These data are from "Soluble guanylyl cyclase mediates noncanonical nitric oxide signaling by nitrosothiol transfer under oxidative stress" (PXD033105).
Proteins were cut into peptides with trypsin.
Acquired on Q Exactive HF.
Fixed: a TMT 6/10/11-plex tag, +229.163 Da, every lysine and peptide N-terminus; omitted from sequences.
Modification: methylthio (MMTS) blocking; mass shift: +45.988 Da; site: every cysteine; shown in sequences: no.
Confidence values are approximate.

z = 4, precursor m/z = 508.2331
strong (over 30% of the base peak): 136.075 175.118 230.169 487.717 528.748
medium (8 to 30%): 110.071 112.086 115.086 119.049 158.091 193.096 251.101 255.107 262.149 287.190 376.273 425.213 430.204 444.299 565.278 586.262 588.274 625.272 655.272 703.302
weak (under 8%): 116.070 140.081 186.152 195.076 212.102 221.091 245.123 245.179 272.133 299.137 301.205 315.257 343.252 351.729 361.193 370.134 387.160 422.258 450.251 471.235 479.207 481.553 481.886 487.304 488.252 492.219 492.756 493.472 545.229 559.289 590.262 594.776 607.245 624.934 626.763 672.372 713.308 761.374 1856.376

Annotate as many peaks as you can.
175.118 [y1 +R] | 262.149 [y2 +S] | 425.213 [y3 +Y] | 588.274 [y4 +Y] | 703.302 [y5 +D] | 430.204 [y6²⁺ +R] | 487.717 [y7²⁺ +D] | 545.229 [y8²⁺ +D] | 626.763 [y9²⁺ +Y] | 655.272 [y10²⁺ +G] | 287.190 [b1 +G] | 450.251 [b2 +Y] | 565.278 [b3 +D] | 361.193 [b4²⁺ +R] | 471.235 [b6²⁺ +GY] | 528.748 [b7²⁺ +D] | 586.262 [b8²⁺ +D] | 481.553 [b10³⁺ +RD] | 590.262 [b12³⁺ +YY] | 158.091 [y1-NH3] | 245.123 [y2-NH3] | 479.207 [y7-NH3²⁺] | 761.374 [b5-NH3] | 713.308 [b10-NH3²⁺] | 422.258 [a2] | 193.096 [internal GY-CO] | 221.091 [internal GY] | 251.101 [internal YS] | 272.133 [internal DR] | 387.160 [internal DDR] | 492.219 [internal YDRG] | 112.086 [imm. R-NH3] | 136.075 [imm. Y] | 230.169 [cleaved tag] | 481.886 [b10³⁺ 13C]

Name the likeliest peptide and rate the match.
GYDRGYDDRDYYSR (almost certain, 99%)

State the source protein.
Transformer-2 protein homolog beta (Tra2b, P62996, Mus musculus), residues 225 to 238 (not unique: other genes encoding it, 1).

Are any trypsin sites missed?
It contains 2, located after R4 and R9.

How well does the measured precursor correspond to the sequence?
Compared with the calculated m/z (508.2355), the error amounts to -4.7 ppm.